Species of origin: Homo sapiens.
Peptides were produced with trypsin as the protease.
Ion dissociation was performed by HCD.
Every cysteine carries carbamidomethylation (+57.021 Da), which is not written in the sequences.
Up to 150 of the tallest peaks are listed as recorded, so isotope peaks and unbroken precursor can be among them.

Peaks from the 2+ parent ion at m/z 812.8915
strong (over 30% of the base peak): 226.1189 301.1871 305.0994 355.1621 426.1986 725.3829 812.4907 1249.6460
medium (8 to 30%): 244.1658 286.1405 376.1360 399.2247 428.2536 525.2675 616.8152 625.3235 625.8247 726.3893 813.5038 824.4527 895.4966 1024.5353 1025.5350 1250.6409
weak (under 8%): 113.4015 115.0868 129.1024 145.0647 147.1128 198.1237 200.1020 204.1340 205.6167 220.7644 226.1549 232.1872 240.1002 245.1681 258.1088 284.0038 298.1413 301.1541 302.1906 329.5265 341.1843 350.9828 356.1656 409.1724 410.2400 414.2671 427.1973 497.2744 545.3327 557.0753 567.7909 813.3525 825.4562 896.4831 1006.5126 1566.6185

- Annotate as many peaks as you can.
  y1-H2O (129.1024); y1 (147.1128); internal-PQ-CO (198.1237); internal-PQ (226.1189); y2-H2O (226.1549); internal-QE-H2O (240.1002); y2 (244.1658); y2+i (245.1681); internal-QE (258.1088); internal-PAE (298.1413); b2 (305.0994); internal-PQE (355.1621); internal-PQE+i (356.1656); b3 (376.1360); y4-H2O (410.2400); internal-APQE (426.1986); y4 (428.2536); internal-PQEAV (525.2675); y11-H2O²⁺ (567.7909); y12-NH3²⁺ (616.8152); y12²⁺ (625.3235); y12²⁺+i (625.8247); y7 (725.3829); y7+i (726.3893); y8 (824.4527); y8+i (825.4562); y9 (895.4966); y10-H2O (1006.5126); y10 (1024.5353); y10+i (1025.5350); y12 (1249.6460); y12+i (1250.6409)

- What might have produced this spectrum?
  [Acetyl]-MMAPQEAVPAEPSPK
Reliability: confident
Competing matches: none

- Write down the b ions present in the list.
  b2 and b3.